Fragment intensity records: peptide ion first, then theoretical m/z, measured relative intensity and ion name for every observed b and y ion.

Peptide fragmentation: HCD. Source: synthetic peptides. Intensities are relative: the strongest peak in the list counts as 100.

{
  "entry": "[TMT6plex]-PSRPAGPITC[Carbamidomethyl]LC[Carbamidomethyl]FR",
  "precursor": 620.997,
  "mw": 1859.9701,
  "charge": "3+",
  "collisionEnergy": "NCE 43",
  "msms": [[175.12,100,"y1"],[633.84,25,"b10^2"],[856.38,25,"y6"],[398.24,19,"b6^2"],[553.83,19,"b9^2"],[503.31,17,"b8^2"],[1291.63,16,"y11"],[446.76,15,"b7^2"],[322.19,13,"y2"],[595.30,13,"y4"],[482.22,12,"y3"],[755.33,12,"y5"],[285.68,9,"b3^2"],[414.26,9,"b2"],[1066.52,8,"y8"],[1123.54,8,"y9"],[690.39,6,"b11^2"],[969.46,6,"y7"],[1194.58,5,"y10"],[770.40,4,"b12^2"]]
}

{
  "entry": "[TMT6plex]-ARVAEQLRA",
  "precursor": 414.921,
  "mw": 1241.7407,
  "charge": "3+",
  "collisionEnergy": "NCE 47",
  "msms": [[378.73,100,"b5^2"],[301.21,94,"b1"],[229.16,88,"b2^2"],[616.34,69,"y5"],[314.21,41,"b4^2"],[442.76,37,"b6^2"],[487.30,33,"y4"],[246.16,31,"y2"],[359.24,31,"y3"],[687.38,27,"y6"],[499.30,14,"b7^2"],[756.46,14,"b5"],[786.45,12,"y7"],[278.69,10,"b3^2"],[471.78,8,"y8^2"],[457.31,4,"b2"],[884.52,4,"b6"]]
}

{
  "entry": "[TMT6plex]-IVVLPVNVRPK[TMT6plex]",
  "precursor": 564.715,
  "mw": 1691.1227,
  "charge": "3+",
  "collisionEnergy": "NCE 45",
  "msms": [[473.33,100,"y2"],[541.39,93,"b3"],[654.48,78,"b4"],[442.32,72,"b2"],[343.25,65,"b1"],[1038.66,59,"y7"],[376.28,27,"y1"],[519.83,26,"y7^2"],[576.38,15,"y8^2"],[1151.75,12,"y8"],[675.45,9,"y10^2"],[625.91,7,"y9^2"],[1250.81,7,"y9"],[842.54,5,"y5"],[850.60,5,"b6"],[941.61,5,"y6"],[237.17,4,"y2^2"],[364.75,4,"y4^2"],[421.77,4,"y5^2"],[629.43,4,"y3"],[610.41,3,"b9^2"],[728.50,3,"y4"],[964.64,3,"b7"],[1349.88,3,"y10"],[471.31,2,"y6^2"]]
}

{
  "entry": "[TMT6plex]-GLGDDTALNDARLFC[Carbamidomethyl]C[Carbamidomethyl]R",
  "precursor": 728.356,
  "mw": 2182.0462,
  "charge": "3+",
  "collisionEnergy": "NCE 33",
  "msms": [[491.74,100,"y7^2"],[687.35,44,"b5"],[748.86,34,"y12^2"],[859.44,33,"b7"],[788.40,23,"b6"],[572.32,22,"b4"],[755.33,22,"y5"],[175.12,18,"y1"],[1201.59,17,"b10"],[642.25,15,"y4"],[806.37,12,"y13^2"],[287.19,11,"b1"],[400.28,10,"b2"],[495.18,10,"y3"],[972.52,7,"b8"],[335.15,6,"y2"],[698.33,6,"y11^2"],[714.87,6,"b12^2"],[457.30,5,"b3"],[549.25,5,"y8^2"],[892.40,5,"y15^2"],[1004.97,5,"b16^2"],[771.41,4,"b13^2"],[982.47,4,"y7"],[456.22,3,"y6^2"],[1086.56,3,"b9"],[606.27,2,"y9^2"],[662.82,2,"y10^2"],[924.96,2,"b15^2"],[948.94,2,"y16^2"]]
}